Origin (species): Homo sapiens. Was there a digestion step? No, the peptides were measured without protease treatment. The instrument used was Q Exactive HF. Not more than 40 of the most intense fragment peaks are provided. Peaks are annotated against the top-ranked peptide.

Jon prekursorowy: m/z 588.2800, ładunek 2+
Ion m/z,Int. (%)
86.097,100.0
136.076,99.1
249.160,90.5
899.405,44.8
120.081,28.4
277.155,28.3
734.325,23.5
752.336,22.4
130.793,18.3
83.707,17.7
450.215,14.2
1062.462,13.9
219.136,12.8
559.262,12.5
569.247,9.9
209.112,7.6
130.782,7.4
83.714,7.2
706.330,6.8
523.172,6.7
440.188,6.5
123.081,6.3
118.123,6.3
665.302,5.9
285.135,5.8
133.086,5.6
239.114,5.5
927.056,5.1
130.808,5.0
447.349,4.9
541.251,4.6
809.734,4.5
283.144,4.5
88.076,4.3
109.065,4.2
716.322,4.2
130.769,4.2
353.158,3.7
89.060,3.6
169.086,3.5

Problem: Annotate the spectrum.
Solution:
- imm(L/I), 86.10
- imm(F), 120.08
- imm(Y), 136.08
- internal TH, 239.11
- a2, 249.16
- b2, 277.16
- internal HF, 285.14
- internal NTH, 353.16
- internal SNTH, 440.19
- y3, 450.22
- y5, 665.30
- y6-H2O, 734.33
- y6, 752.34
- y7, 899.41
- y8, 1062.46

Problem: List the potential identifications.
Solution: IYFSNTHFF
Confidence in the match: 99%
Next best: none in contention

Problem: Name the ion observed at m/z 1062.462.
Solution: m/z 1062.462 is assigned as y8, that is, the last 8 residues (YFSNTHFF), charge 1+.

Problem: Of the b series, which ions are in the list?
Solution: b2.

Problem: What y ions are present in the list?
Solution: y3, y5, y6, y7 and y8.